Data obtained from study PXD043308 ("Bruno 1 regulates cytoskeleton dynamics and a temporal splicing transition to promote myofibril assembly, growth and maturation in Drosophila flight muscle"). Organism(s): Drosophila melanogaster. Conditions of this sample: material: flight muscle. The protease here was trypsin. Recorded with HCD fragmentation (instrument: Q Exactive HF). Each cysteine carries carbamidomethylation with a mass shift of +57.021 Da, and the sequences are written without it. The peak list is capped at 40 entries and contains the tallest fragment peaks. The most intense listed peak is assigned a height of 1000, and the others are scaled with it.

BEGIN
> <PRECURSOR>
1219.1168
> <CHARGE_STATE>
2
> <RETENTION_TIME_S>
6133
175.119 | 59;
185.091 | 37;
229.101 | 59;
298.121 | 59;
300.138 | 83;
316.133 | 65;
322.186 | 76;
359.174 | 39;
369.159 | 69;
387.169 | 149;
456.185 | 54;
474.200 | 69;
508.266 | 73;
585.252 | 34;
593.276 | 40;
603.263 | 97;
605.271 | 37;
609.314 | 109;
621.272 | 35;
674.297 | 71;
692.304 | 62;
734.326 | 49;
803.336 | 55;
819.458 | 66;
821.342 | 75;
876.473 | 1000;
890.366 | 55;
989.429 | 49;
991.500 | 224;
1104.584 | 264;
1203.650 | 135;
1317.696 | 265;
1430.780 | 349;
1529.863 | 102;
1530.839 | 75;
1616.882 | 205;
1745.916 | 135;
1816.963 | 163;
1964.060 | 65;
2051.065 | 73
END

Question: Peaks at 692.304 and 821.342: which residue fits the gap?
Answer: The interval measures 129.038 and matches glutamate (E), residue mass 129.043.

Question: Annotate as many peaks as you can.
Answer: 876.473 is y7, 1430.780 is y12, 1317.696 is y11, 1104.584 is y9, 991.500 is y8, 1616.882 is y14, 1816.963 is y16, 387.169 is b4, 1745.916 is y15, 1203.650 is y10, 609.314 is y4, 1529.863 is y13, 603.263 is b6-18, 300.138 is int(PMA), 322.186 is y2, 821.342 is b8, 508.266 is y3, 2051.065 is y18, 674.297 is b7-18, 369.159 is b4-18, 474.200 is b5, 819.458 is y6, 316.133 is b3, 692.304 is b7, 175.119 is y1, 298.121 is b3-18, 229.101 is int(PM), 803.336 is b8-18, 890.366 is b9-18, 456.185 is b5-18, 989.429 is b10-18, 593.276 is a6, 359.174 is a4, 185.091 is b2, 605.271 is int(PMASFA), 621.272 is b6

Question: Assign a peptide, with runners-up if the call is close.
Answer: SPMASFAESVLNVIDGPITWFR (confidence 99%)